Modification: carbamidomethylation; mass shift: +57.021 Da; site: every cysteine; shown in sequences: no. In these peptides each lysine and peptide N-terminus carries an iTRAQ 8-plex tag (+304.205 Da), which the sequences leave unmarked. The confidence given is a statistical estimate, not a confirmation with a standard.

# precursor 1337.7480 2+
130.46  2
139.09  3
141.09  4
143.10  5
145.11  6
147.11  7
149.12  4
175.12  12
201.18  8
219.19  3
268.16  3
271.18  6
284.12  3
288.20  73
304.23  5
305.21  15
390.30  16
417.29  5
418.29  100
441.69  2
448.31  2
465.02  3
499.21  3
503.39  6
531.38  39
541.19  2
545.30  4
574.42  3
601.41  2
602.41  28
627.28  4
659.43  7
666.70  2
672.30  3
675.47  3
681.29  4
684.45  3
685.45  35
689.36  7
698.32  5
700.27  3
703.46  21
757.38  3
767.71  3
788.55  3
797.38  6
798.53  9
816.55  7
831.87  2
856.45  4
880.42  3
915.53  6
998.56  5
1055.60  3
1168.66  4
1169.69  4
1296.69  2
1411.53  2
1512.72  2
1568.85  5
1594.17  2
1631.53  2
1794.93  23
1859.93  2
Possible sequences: {"LIATIPEGTNQAVM[+15.9949]LIGSAADLR": "probable, 90%"}
Modified residues: oxidation on M14
Elemental formula: C109[13C]7H200N31[15N]O37S
Monoisotopic mass: 2673.4678 Da
Precursor error: +5.1 ppm
From protein: Uncharacterized protein (PHATRDRAFT_47649, B7G4E5)
Protein positions: 244-266
Neutral mass: 2673.481 Da
Order not fixed by the main ion series: P6-M14, G17-S18, A19-D21
Fragment assignments:
* 175.12 = y1 +R
* 288.20 = y2 +L
* 545.30 = y5 +AAD
* 689.36 = y7 +GS
* 915.53 = y9 +LI
* 418.29 = b1 +L
* 531.38 = b2 +I
* 602.41 = b3 +A
* 703.46 = b4 +T
* 816.55 = b5 +I
* 271.18 = y2-NH3
* 998.56 = y10-CH4SO
* 1168.66 = y12-CH4SO
* 1794.93 = y18-CH4SO
* 685.45 = b4-H2O
* 798.53 = b5-H2O
* 390.30 = a1
* 503.39 = a2
* 574.42 = a3
* 675.47 = a4
* 788.55 = a5
* 284.12 = internal PEG
* 305.21 = intact tag

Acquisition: Species of origin: Phaeodactylum tricornutum. Recorded for this sample: material: cells. Digestion protease: trypsin. Note that the instrument was LTQ Orbitrap Velos.